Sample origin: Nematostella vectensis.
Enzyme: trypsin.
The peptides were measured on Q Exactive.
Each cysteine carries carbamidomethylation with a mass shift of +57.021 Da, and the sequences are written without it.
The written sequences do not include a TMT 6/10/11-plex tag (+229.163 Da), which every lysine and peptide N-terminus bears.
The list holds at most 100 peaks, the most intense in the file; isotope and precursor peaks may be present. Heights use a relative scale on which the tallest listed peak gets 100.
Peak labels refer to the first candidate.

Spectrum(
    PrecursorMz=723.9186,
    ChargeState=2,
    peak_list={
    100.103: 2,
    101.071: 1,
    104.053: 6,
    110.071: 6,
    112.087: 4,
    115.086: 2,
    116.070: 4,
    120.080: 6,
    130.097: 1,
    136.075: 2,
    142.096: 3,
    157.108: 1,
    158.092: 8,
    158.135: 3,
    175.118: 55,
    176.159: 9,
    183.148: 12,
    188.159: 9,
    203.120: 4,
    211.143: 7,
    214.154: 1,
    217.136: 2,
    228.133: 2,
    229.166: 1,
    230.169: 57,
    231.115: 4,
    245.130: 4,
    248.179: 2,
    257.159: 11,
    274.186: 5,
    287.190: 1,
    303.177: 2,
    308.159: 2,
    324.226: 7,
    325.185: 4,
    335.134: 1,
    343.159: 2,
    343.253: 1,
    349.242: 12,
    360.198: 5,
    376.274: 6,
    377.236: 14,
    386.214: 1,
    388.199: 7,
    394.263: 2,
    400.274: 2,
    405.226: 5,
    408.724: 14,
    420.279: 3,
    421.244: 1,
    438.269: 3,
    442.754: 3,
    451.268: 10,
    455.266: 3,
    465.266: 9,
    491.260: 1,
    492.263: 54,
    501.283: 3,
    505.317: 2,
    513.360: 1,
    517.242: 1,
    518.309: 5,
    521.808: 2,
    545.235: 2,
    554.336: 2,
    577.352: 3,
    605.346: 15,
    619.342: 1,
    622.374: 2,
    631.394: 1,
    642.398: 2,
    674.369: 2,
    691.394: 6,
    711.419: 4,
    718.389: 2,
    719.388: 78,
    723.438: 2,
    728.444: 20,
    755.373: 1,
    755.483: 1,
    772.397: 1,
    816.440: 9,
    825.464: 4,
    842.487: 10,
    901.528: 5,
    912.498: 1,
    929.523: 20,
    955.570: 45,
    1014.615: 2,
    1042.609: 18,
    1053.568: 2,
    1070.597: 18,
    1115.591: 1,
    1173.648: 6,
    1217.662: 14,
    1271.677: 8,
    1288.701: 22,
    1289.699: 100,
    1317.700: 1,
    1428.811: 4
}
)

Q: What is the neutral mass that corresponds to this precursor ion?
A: 1445.823 Da, the result of (m/z minus 1.00728) times 2.

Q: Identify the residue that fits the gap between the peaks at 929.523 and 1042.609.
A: Delta = 113.086; match: leucine or isoleucine (L/I) (residue mass 113.084).

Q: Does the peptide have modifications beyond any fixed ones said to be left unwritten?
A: The answer is no.

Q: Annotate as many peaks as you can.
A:
| m/z | ion |
|---|---|
| 175.118 | y1 |
| 274.186 | y2 |
| 405.226 | y3 |
| 518.309 | y4 |
| 631.394 | y5 |
| 728.444 | y6 |
| 842.487 | y7 |
| 955.570 | y8 |
| 1070.597 | y9 |
| 377.236 | b1 |
| 492.263 | b2 |
| 605.346 | b3 |
| 719.388 | b4 |
| 816.440 | b5 |
| 929.523 | b6 |
| 1042.609 | b7 |
| 1173.648 | b8 |
| 157.108 | y1-H2O |
| 158.092 | y1-NH3 |
| 257.159 | y2-NH3 |
| 388.199 | y3-NH3 |
| 501.283 | y4-NH3 |
| 711.419 | y6-NH3 |
| 825.464 | y7-NH3 |
| 1053.568 | y9-NH3 |
| 912.498 | b6-NH3 |
| 349.242 | a1 |
| 577.352 | a3 |
| 691.394 | a4 |
| 901.528 | a6 |
| 1014.615 | a7 |
| 183.148 | int(PI-CO) |
| 203.120 | int(MV-CO) |
| 211.143 | int(PI) |
| 217.136 | int(LM-CO) |
| 228.133 | int(LN) |
| 231.115 | int(MV) |
| 245.130 | int(LM) |
| 324.226 | int(PIL) |
| 325.185 | int(LNP) |
| 343.159 | int(DLN) |
| 438.269 | int(LNPI) |
| 455.266 | int(PILM) |
| 554.336 | int(PILMV) |
| 104.053 | imm M |
| 112.087 | imm R-NH3 |
| 120.080 | imm F |
| 230.169 | intact tag |

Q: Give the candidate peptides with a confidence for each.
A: FDLNPILMVR
P(correct): 0.99